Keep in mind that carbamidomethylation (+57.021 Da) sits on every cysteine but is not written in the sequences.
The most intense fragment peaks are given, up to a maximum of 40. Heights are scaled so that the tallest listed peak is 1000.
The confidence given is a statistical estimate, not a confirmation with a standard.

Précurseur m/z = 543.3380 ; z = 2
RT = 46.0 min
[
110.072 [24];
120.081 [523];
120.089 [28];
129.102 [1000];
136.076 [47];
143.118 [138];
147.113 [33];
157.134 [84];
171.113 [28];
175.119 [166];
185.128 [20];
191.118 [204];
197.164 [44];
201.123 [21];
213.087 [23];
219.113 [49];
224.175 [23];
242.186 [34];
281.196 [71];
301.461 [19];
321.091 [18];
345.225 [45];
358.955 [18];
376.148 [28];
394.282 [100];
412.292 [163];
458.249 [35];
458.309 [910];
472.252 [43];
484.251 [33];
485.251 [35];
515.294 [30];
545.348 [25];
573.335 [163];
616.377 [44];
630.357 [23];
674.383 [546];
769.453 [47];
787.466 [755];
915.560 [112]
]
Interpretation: [Acetyl]-KKLTDIGIR (confidence 99%)
Monoisotopic mass: 1084.6604 Da
Error: +0.9 ppm
Intensity explained: 57%
Bond coverage: 7 of 8
Organism: Homo sapiens
Measured neutral mass: 1084.661 Da
Order not shown by the fragments: G7-I8
Fragment matches:
- 175.119: y1+
- 345.225: y3+
- 458.309: y4+
- 573.335: y5+
- 674.383: y6+
- 787.466: y7+
- 915.560: y8+
- 171.113: b1+
- 412.292: b3+
- 769.453: y7-H2O+
- 281.196: b2-H2O+
- 394.282: b3-H2O+
- 143.118: a1+
- 242.186: internal KL

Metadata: Material from Homo sapiens was analysed. Fragmentation technique: HCD.